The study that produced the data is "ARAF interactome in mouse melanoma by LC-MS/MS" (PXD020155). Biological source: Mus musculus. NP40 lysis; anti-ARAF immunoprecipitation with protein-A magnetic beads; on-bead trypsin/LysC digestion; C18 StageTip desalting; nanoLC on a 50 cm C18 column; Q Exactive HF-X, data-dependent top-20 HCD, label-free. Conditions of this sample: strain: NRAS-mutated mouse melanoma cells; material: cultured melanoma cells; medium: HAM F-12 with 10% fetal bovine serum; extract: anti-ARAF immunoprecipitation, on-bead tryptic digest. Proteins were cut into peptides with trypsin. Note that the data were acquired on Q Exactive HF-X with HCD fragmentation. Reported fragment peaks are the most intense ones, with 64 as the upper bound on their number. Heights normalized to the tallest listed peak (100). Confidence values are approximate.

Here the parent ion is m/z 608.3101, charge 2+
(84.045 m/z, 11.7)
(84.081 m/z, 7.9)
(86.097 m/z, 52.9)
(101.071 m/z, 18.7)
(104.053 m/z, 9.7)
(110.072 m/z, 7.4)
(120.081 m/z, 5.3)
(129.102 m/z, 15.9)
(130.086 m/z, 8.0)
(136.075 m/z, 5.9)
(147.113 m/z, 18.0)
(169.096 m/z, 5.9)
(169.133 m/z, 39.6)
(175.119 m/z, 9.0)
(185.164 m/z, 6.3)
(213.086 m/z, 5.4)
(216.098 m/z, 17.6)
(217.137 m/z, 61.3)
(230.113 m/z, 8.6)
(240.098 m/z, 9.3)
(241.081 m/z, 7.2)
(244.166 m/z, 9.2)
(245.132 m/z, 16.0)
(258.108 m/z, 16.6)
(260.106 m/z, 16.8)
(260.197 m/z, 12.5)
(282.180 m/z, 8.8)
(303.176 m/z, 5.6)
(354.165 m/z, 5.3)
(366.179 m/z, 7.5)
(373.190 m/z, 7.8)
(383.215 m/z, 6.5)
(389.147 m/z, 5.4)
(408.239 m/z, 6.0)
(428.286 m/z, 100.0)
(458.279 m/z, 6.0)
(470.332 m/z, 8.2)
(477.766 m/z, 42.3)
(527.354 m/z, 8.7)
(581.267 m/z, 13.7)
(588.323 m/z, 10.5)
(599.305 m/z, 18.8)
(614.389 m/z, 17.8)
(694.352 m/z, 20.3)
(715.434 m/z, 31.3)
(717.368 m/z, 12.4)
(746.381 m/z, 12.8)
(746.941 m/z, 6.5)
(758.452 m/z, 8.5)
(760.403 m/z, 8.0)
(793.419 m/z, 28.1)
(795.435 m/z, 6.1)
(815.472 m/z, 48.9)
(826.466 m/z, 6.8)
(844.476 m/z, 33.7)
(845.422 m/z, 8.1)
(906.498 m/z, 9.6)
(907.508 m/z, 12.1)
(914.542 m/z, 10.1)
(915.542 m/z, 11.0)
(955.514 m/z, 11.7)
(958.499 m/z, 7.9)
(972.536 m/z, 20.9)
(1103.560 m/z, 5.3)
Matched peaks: y1 at 175.119; y2 at 303.176; y4 at 588.323; y5 at 717.368; y6 at 845.422; y7 at 958.499; b2 at 258.108; b2-H2O at 240.098; b2-NH3 at 241.081; b3-NH3 at 354.165; a1 at 101.071; a2 at 230.113; prec-H2O++ at 599.305; immonium E-H2O at 84.045; immonium L/I at 86.097
Shortlist:
1) QELQEWVQR | 0.99
PTMs: none
Molecular formula: C53H82N16O17
Monoisotopic mass: 1214.6044 Da
Cleavages seen: 6 of 8
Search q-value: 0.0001
Protein match: 3'-5' exoribonuclease HELZ2 (Helz2, E9QAM5)
Location: 357-365
Precursor neutral mass: 1214.606 Da
Residues whose order the peaks leave open: Q1-E2, W6-V7
Probable co-eluting peptide: SQIHDIVLVGGSTRIPK, charge 3, m/z 607.35; its peaks: y1 at 147.113; b2 at 216.098; y2 at 244.166; b5 at 581.267; b6 at 694.352; y7 at 758.452; b7 at 793.419; y8 at 815.472; b8 at 906.498; y9 at 914.542